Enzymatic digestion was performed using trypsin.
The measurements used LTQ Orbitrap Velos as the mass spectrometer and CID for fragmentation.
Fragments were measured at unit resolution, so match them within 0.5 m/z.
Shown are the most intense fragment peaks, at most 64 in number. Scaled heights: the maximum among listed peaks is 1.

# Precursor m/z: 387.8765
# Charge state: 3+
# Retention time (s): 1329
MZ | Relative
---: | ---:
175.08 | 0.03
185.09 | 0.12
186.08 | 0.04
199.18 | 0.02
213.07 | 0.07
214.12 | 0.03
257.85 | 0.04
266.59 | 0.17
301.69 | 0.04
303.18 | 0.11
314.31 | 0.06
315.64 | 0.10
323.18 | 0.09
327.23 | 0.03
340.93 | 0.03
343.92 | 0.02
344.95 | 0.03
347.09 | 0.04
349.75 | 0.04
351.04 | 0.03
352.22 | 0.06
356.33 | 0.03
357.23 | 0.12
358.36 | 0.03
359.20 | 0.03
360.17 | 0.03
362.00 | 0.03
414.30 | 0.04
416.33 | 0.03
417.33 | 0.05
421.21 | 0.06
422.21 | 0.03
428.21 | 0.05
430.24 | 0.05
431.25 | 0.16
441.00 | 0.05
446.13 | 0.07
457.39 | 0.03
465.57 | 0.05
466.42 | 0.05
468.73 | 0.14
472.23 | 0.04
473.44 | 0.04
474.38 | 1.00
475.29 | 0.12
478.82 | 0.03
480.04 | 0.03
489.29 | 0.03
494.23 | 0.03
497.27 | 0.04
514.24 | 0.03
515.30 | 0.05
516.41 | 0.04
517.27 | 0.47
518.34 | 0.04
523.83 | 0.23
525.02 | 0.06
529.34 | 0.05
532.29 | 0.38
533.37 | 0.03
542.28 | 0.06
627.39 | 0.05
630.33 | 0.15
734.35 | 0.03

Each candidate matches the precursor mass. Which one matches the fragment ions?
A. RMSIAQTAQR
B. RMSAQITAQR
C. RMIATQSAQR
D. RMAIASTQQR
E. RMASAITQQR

E, which is RMASAITQQR. b and y ions matched in the spectrum: 7 for A, 8 for B, 6 for C, 11 for D and 14 for E.

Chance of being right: 99%
Explained peaks:
175.08  y(1)
266.59  y(4)^2+
303.18  y(2)
315.64  b(6)^2+
323.18  y(5)^2+
357.23  b(7)-H2O^2+
428.21  b(4)-H2O
431.25  y(3)
446.13  b(4)
514.24  y(4)-H2O
517.27  b(5)
518.34  b(5) M+1
532.29  y(4)
533.37  y(4) M+1
630.33  b(6)